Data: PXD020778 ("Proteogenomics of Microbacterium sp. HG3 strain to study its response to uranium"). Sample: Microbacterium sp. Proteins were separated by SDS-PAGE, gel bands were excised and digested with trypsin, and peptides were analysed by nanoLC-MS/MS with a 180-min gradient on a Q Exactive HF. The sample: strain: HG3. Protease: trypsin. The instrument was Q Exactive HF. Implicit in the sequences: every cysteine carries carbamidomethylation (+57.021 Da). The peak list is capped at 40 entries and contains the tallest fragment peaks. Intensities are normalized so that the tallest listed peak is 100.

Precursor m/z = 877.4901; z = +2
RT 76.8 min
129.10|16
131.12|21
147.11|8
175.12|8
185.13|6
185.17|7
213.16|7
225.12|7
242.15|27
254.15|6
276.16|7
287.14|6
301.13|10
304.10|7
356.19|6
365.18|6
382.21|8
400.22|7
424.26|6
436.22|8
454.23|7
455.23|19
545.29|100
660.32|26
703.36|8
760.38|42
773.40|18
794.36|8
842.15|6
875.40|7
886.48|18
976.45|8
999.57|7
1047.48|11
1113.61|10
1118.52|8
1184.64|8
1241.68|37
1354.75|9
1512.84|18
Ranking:
1. LQGTLGANLLIDPATEK (prob. 0.99)
Mods: none
Formula: C77H132N20O26
Calculated monoisotopic mass: 1752.9622 Da
Share of listed intensity explained: 61%
Bonds covered: 12 of 16
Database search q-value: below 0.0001
Order not fixed by the main ion series: L1-Q2, G3-T4, P13-T15
Peak labels: 129.10 y1-H2O, 147.11 y1, 225.12 b2-NH3, 242.15 b2, 276.16 y2, 287.14 int QGT, 356.19 int LGAN, 382.21 b4-H2O, 400.22 b4, 545.29 y5, 660.32 y6, 773.40 y7, 886.48 y8, 999.57 y9, 1113.61 y10, 1184.64 y11, 1241.68 y12, 1354.75 y13, 1512.84 y15